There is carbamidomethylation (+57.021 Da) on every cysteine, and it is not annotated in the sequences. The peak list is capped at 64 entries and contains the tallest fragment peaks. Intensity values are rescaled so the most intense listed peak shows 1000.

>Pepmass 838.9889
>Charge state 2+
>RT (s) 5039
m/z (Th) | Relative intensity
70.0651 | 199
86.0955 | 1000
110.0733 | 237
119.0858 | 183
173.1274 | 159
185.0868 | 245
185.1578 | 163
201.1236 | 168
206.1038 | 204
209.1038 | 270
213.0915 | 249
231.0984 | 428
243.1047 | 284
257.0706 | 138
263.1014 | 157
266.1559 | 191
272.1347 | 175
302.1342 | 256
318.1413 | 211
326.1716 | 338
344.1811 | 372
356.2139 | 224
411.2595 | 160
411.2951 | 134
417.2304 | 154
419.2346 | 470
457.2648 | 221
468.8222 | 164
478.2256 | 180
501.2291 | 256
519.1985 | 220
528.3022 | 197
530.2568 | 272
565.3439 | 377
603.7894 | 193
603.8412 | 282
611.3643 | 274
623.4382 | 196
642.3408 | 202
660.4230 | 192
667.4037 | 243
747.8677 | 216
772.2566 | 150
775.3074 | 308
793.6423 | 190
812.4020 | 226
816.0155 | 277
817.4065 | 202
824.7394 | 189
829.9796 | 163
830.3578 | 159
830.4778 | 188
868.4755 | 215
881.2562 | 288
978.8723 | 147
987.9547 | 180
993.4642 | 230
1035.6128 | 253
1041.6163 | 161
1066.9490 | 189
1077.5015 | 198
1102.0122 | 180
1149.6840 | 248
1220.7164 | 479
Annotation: y5 (565.3439) | y11 (1149.6840) | y12 +A (1220.7164) | y13++ +I (667.4037) | b2 +ET (231.0984) | b3 +L (344.1811) | b4 +I (457.2648) | b5 +A (528.3022) | b7 +GG (642.3408) | b3-H2O (326.1716) | prec-H2O++ (829.9796) | prec-NH3++ (830.4778) | immonium P (70.0651) | immonium L/I (86.0955) | immonium H (110.0733)
Best match: ETLIAGGPFILPLAHK (probable, 90%)
Modifications: none
Elemental formula: C80H129N19O20
Theoretical neutral mass: 1675.9661 Da
Precursor error: -1.7 ppm
Bonds covered: 6 of 15

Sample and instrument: Species: Morus alba. The sample: material: suspension culture cells; extract: total protein, phenol extraction, tryptic digest; time: 72 h. The protease here was trypsin. Precursors were fragmented using CID; instrument: 6550 iFunnel Q-TOF LC/MS.